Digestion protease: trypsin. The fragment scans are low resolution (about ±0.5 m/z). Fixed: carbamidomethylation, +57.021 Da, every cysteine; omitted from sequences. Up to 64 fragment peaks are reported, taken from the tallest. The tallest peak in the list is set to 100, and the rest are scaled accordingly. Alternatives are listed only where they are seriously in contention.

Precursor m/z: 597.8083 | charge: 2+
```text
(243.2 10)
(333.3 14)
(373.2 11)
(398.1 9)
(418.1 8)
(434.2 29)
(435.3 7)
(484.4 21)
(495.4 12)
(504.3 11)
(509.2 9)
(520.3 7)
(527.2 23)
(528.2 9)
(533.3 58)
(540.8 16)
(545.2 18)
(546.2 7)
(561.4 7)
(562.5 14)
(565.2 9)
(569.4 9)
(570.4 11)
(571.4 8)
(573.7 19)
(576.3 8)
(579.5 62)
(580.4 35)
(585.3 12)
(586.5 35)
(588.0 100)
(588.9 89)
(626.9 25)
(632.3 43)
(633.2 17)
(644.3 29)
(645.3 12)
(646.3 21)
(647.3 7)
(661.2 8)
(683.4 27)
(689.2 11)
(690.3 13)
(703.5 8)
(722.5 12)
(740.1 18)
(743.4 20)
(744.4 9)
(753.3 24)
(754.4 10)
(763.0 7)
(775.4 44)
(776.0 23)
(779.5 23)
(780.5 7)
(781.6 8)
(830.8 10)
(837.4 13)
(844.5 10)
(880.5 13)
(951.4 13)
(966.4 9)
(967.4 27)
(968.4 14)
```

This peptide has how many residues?
The peptide is 11 residues long.

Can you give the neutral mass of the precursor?
A neutral mass of 1193.602 Da follows from (m/z − 1.00728) × 2.

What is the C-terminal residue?
R (arginine).

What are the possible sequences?
ENATFVVTGTR
Est. probability: 99%
Other contenders: nothing close

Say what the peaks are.
  333.3 y(3)
  398.1 b(4)-H2O
  434.2 y(4)
  435.3 y(4) isotope
  533.3 y(5)
  545.2 b(5)-H2O
  632.3 y(6)
  633.2 y(6) isotope
  644.3 b(6)-H2O
  743.4 b(7)-H2O
  779.5 y(7)
  780.5 y(7) isotope
  844.5 b(8)-H2O
  880.5 y(8)
  951.4 y(9)

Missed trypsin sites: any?
The peptide contains none.